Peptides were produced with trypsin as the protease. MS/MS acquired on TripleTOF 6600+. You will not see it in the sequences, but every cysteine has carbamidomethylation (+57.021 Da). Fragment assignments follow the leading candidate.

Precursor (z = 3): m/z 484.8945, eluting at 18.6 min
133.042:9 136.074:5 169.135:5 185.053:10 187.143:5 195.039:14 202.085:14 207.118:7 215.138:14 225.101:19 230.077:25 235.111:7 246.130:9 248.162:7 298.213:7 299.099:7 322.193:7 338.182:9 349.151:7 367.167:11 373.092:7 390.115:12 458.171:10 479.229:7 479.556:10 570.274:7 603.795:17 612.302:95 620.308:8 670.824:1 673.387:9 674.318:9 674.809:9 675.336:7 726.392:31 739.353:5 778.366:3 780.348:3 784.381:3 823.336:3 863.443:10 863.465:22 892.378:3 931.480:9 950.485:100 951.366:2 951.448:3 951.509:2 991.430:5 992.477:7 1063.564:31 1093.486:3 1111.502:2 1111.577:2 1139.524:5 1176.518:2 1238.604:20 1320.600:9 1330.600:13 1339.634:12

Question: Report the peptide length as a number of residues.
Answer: 11 residues long.

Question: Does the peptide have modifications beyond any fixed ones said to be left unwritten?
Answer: No modifications to list.

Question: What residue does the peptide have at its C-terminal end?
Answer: R, arginine.

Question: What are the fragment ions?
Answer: y5 at 726.392; y6 at 863.443; y7 at 950.485; y8 at 1063.564; y9^2 at 612.302; b2 at 230.077; y9-NH3^2 at 603.795; y10-NH3 at 1320.600; b7-NH3 at 823.336; a2 at 202.085; int. ISH at 338.182; imm C(cam) at 133.042; imm Y at 136.074

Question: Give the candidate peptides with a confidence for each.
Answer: DNCISHIQYFR [almost certain, 99%]

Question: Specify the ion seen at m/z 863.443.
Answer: Ion: y6. m/z: 863.443. Corresponds to the last 6 residues (HIQYFR), charge 1+.

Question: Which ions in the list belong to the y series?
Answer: y5, y6, y7, y8 and y9.

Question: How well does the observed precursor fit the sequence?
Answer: Against the calculated m/z of 484.8945, the error is +0.1 ppm.